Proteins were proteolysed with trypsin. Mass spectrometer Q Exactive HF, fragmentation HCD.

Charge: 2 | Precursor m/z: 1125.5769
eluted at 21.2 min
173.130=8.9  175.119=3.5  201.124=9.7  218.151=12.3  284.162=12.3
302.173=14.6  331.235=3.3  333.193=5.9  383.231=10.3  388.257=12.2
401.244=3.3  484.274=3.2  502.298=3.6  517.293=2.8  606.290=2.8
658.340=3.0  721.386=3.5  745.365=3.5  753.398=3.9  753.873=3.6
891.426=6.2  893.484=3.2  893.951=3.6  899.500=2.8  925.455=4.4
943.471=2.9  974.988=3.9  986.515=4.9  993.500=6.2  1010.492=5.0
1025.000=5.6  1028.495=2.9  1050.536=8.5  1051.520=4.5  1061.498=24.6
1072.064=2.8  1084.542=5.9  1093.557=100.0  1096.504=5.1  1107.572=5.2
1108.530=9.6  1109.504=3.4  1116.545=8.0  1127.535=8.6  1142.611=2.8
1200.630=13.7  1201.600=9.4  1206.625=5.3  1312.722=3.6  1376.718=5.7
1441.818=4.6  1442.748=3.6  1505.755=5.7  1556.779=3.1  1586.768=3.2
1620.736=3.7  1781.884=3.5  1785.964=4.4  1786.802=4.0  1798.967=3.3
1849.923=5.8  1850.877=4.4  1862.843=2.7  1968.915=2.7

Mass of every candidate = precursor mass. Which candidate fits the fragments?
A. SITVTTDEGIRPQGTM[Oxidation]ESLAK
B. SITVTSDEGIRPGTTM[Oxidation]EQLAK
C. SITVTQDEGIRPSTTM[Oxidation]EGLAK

SITVTQDEGIRPSTTM[Oxidation]EGLAK, labeled C. b and y ions matched: 9 for A, 8 for B and 17 for C.

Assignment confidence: confident
Marked peaks: 302.173 is b3, 1200.630 is b11, 284.162 is b3-H2O, 218.151 is y2, 388.257 is y4, 383.231 is b4-H2O, 201.124 is b2, 173.130 is a2, 1116.545 is precursor-H2O 2+, 1849.923 is y17, 1505.755 is y14, 1376.718 is y13, 1206.625 is y11, 986.515 is y10-CH4SO, 925.455 is y17 2+, 974.988 is y18 2+, 753.398 is y14 2+, 1312.722 is y13-CH4SO, 745.365 is b7, 721.386 is y14-CH4SO 2+, 401.244 is b4, 331.235 is y3, 484.274 is b5-H2O, 517.293 is y5, 1862.843 is b17